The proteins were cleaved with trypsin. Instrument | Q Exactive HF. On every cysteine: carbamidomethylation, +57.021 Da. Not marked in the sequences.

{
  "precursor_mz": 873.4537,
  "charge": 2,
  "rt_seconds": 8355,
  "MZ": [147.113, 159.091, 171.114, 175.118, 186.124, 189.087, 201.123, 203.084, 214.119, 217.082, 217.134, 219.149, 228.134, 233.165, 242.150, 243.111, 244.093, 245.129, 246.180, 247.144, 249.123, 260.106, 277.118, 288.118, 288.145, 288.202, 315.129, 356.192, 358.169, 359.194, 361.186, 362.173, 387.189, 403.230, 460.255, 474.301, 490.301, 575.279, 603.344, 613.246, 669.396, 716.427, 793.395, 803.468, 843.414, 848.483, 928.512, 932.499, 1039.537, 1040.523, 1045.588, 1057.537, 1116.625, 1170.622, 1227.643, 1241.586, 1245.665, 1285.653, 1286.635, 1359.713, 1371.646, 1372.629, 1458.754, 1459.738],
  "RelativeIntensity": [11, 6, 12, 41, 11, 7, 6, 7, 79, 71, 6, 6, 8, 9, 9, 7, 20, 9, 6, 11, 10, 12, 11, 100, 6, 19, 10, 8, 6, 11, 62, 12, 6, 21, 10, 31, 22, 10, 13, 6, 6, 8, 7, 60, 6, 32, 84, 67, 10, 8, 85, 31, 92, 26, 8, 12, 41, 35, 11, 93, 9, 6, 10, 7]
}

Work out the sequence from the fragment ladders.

The precursor's neutral mass is 1744.893 Da, given m/z 873.4537 and charge 2+.

We read the y series from the C-terminus, starting from water plus a proton (19.018):
y1 175.118: +156.100 = R
y2 288.202: +113.084 = L/I
y(n) 474.301: +186.099 = a gap that could be W, or S + V
y(n) 603.344: +129.043 = E
y(n) 716.427: +113.083 = L/I
y(n) 803.468: +87.041 = S
y(n) 932.499: +129.031 = E
y(n) 1045.588: +113.089 = L/I
y(n) 1116.625: +71.037 = A
y(n) 1245.665: +129.040 = E
y(n) 1359.713: +114.048 = N
Whole peptide (MH+) minus the last y ion: 386.19 = residues not identified by this step

From the N-terminus, the b series, with one proton (1.007) as its origin:
b2 217.082: +216.075 = a gap that could be D + T, or E + S
b3 288.118: +71.036 = A
b4 387.189: +99.071 = V

Putting the steps together: (216.075 Da)AVNEALESLE(186.099 Da)LR. This is not a full sequence. L is written for L/I.

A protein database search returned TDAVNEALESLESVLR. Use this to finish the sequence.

216.075 = TD (calculated 216.075)
186.099 = SV (calculated 186.100)
Calculated mass 1744.884 Da; observed 1744.893 Da.

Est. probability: 99%
Interpreted peaks:
mz,ion
171.114,AV internal
175.118,y1+
186.124,VN-CO internal
189.087,a2+
201.123,SL internal
214.119,VN internal
217.082,b2+
244.093,NE internal
288.118,b3+
288.202,y2+
315.129,NEA internal
359.194,a4+
387.189,b4+
474.301,y4+
603.344,y5+
613.246,b6-NH3+
716.427,y6+
803.468,y7+
932.499,y8+
1045.588,y9+
1116.625,y10+
1227.643,y11-H2O+
1245.665,y11+
1359.713,y12+